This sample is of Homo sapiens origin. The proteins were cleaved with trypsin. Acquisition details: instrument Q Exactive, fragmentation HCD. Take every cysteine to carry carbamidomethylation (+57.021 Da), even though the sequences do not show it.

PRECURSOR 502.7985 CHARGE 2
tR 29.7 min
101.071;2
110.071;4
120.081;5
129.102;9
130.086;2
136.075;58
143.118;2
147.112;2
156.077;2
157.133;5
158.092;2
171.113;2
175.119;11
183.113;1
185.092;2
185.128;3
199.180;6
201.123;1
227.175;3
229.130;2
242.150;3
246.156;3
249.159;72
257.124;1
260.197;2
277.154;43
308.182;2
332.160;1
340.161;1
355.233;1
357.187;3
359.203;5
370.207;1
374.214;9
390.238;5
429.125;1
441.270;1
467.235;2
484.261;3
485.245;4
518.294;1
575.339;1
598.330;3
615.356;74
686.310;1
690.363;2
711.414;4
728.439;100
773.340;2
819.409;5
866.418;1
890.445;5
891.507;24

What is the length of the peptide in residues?
It has 8 residues.

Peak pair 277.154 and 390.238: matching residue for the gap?
That is a gap of 113.084, so it matches leucine or isoleucine (L/I) (residue mass 113.084).

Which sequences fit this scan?
LYILQQAR (0.99)

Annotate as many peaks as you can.
175.119 y1 | 246.156 y2 | 374.214 y3 | 615.356 y5 | 308.182 y5++ | 728.439 y6 | 891.507 y7 | 277.154 b2 | 390.238 b3 | 158.092 y1-NH3 | 229.130 y2-NH3 | 357.187 y3-NH3 | 484.261 y4-H2O | 485.245 y4-NH3 | 598.330 y5-NH3 | 711.414 y6-NH3 | 249.159 a2 | 199.180 internal IL-CO | 227.175 internal IL | 242.150 internal LQ | 257.124 internal QQ | 355.233 internal ILQ | 370.207 internal LQQ | 518.294 internal YILQ | 101.071 immonium Q | 136.075 immonium Y